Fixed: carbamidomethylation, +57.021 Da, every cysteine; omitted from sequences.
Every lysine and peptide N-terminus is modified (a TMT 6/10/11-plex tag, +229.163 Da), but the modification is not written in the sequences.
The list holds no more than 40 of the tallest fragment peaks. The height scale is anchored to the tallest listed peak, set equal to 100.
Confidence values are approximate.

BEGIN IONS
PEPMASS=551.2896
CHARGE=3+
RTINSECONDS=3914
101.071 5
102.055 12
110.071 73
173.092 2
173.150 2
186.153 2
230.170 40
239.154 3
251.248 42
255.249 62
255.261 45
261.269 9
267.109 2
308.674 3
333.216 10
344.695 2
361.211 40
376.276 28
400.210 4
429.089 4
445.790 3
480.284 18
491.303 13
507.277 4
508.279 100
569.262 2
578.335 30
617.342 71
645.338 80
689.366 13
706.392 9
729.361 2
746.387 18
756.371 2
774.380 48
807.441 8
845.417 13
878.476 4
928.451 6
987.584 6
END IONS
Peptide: MFHEATQSDK (99%)
Molecular formula: C66[13C]8H116N16[15N]2O22S; Matched intensity: 77%; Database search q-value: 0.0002; Order not fixed by the main ion series: none
Peak labels:
101.071	immonium Q
102.055	immonium E
110.071	immonium H
173.092	int. AT
230.170	intact tag
267.109	int. HE
333.216	a1
344.695	y4-18^2+
361.211	b1
376.276	y1
480.284	a2
491.303	y2
508.279	b2
578.335	y3
617.342	a3
645.338	b3
689.366	y4-17
706.392	y4
746.387	a4
756.371	b4-18
774.380	b4
807.441	y5
845.417	b5
878.476	y6
928.451	b6-18

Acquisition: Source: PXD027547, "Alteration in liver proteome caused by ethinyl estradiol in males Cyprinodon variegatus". The specimen is from Cyprinodon variegatus. Sample details: run type: fraction series; material: liver; sex: male; TMT mix: 5 ethinyl estradiol 100 ng/L pools and 5 solvent control (DMSO) pools; time: 7 days exposure. Cleaved with trypsin. Instrument used: LTQ Orbitrap Elite.